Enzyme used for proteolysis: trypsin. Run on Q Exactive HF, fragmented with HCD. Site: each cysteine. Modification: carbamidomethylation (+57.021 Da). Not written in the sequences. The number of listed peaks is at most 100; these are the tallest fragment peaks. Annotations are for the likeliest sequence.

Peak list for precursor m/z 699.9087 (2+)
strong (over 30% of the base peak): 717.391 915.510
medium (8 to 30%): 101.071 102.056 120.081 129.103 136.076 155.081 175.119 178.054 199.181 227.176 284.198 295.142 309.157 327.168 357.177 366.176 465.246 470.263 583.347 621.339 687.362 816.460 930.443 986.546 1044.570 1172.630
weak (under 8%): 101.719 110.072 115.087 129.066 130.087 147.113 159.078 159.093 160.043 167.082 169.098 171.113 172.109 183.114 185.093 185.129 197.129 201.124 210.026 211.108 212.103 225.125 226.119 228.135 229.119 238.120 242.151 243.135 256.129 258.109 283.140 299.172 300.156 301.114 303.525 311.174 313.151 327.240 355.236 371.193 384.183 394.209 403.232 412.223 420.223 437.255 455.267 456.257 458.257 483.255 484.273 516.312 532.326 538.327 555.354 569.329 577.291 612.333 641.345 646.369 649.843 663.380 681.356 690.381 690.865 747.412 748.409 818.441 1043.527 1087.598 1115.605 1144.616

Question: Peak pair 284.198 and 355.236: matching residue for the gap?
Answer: The interval measures 71.038 and matches alanine (A), residue mass 71.037.

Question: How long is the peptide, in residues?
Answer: The peptide has 14 residues.

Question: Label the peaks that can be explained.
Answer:
* 175.119 = y1 +R
* 420.223 = y4 +SGT
* 717.391 = y7 +PVT
* 816.460 = y8 +V
* 1044.570 = y10 +EV
* 1115.605 = y11 +A
* 1172.630 = y12 +G
* 227.176 = b2 +LL
* 284.198 = b3 +G
* 355.236 = b4 +A
* 484.273 = b5 +E
* 583.347 = b6 +V
* 199.181 = a2
* 327.240 = a4
* 555.354 = a6
* 242.151 = int(LGA)
* 258.109 = int(GAE)
* 300.156 = int(AEV)
* 357.177 = int(GAEV)
* 371.193 = int(LGAE)
* 102.056 = Imm-E

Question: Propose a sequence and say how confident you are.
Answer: LLGAEVVPVTSGTR
Match probability: 99%